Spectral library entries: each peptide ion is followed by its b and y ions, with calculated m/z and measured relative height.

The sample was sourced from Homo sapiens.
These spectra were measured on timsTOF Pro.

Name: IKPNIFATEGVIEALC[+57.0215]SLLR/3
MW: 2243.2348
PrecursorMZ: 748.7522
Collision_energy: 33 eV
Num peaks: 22
288.203 666 y_2
324.679 800 y_5++
488.319 543 y_4
537.802 812 y_9++
566.366 923 b_5
585.830 538 b_11++
587.337 508 y_10++
642.372 567 b_12++
648.350 719 y_5
706.893 555 b_13++
713.434 999 b_6
730.893 473 y_13++
742.411 508 b_14++
761.434 672 y_6
784.472 648 b_7
832.471 631 y_7
961.514 491 y_8
1014.562 269 b_9
1071.583 53 b_10
1074.598 619 y_9
1170.652 117 b_11
1283.736 339 b_12

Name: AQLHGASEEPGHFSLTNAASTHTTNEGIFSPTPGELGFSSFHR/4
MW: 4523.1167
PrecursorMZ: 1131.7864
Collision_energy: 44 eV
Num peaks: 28
312.178 520 y_2
507.267 239 b_5
546.278 598 y_4
578.305 371 b_6
617.304 520 y_11++
633.310 473 y_5
665.337 443 b_7
681.315 718 b_13++
716.354 54 y_13++
759.870 479 y_14++
780.379 867 y_6
781.373 317 b_15++
837.400 341 y_7
918.457 999 y_17++
923.422 329 b_9
924.437 682 b_18++
950.484 790 y_8
1077.496 377 b_11
1079.527 359 y_9
1122.525 341 b_22++
1136.548 329 y_10
1233.601 120 y_11
1334.649 377 y_12
1345.115 383 b_26++
1431.676 323 y_27++
1518.734 335 y_14
1646.269 144 b_32++
1665.802 359 y_15

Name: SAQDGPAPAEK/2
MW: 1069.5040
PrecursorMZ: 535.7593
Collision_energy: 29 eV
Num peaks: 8
347.193 999 y_3
444.245 578 y_4
612.335 520 y_6
627.273 380 b_7
669.357 413 y_7
784.384 966 y_8
912.442 421 y_9
983.479 347 y_10

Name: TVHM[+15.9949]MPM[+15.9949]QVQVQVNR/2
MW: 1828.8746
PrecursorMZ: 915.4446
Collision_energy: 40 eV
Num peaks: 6
516.289 730 y_4
616.258 859 b_5
743.416 730 y_6
842.484 999 y_7
1087.473 344 b_9
1214.631 677 y_10

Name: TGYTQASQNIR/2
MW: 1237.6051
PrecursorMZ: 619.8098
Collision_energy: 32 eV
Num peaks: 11
322.140 380 b_3
402.246 162 y_3
423.187 198 b_4
530.305 190 y_4
551.246 204 b_5
617.337 636 y_5
622.283 290 b_6
688.374 793 y_6
816.432 999 y_7
917.480 561 y_8
1080.543 268 y_9

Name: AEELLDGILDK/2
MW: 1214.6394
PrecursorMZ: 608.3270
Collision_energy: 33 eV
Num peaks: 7
545.329 456 y_5
660.356 999 y_6
728.346 683 b_7
773.440 885 y_7
886.524 798 y_8
1015.567 780 y_9
1069.541 727 b_10

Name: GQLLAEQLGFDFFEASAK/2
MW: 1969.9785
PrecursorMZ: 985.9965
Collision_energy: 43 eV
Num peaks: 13
299.171 786 b_3
412.255 777 b_4
483.293 999 b_5
612.335 759 b_6
740.394 731 b_7
799.398 527 y_7
853.478 906 b_8
914.425 823 y_8
1057.568 675 b_10
1061.494 296 y_9
1118.515 731 y_10
1231.599 638 y_11
1319.663 546 b_12

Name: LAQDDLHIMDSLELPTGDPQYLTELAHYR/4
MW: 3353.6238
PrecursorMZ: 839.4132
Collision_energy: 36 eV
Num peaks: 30
313.187 502 b_3
338.182 656 y_2
397.196 312 b_7++
475.241 369 y_3
546.278 476 y_4
583.304 856 y_9++
620.287 533 b_11++
656.325 128 b_6
659.362 359 y_5
695.859 615 y_11++
741.351 774 b_13++
781.884 518 y_13++
788.405 446 y_6
793.384 195 b_7
832.407 471 y_14++
846.419 369 b_15++
880.934 999 y_15++
889.453 261 y_7
906.468 625 b_8
937.476 779 y_16++
1001.997 353 y_17++
1002.537 46 y_8
1031.494 435 b_19++
1037.508 374 b_9
1152.535 164 b_10
1165.600 420 y_9
1390.711 113 y_11
1481.694 61 b_13
1562.760 46 y_13
1594.778 143 b_14

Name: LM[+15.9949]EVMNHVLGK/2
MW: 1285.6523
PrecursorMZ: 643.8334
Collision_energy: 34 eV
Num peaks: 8
416.287 773 y_4
553.346 94 y_5
667.389 547 y_6
798.429 773 y_7
897.497 358 y_8
970.448 999 b_8
1026.540 471 y_9
1083.533 801 b_9

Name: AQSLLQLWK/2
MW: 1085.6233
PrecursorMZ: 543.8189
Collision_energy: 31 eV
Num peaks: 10
287.135 475 b_3
333.192 692 y_2
446.276 713 y_3
574.335 664 y_4
641.362 713 b_6
687.419 573 y_5
800.503 999 y_6
887.535 936 y_7
940.525 265 b_8
1015.594 175 y_8

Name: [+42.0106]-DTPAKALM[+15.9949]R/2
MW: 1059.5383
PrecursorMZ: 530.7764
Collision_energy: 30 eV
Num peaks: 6
427.182 500 b_4
435.238 999 y_3
506.276 340 y_4
555.277 569 b_5
626.314 516 b_6
802.460 112 y_7

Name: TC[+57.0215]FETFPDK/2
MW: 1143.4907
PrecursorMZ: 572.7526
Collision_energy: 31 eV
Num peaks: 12
262.086 272 b_2
262.140 369 y_2
359.193 799 y_3
409.154 109 b_3
506.261 674 y_4
538.197 153 b_4
607.309 415 y_5
639.244 84 b_5
736.351 446 y_6
786.313 88 b_6
883.420 999 y_7
1043.450 102 y_8

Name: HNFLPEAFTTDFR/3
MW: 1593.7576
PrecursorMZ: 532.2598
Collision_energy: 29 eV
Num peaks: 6
322.187 491 y_2
429.211 999 y_7++
478.735 608 b_8++
639.310 354 y_5
809.394 491 b_7
956.462 306 b_8

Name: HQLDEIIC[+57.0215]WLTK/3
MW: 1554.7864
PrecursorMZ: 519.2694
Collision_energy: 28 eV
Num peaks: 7
266.125 999 b_2
494.236 140 b_4
623.278 661 b_5
707.354 610 y_5
736.362 610 b_6
820.439 500 y_6
849.446 536 b_7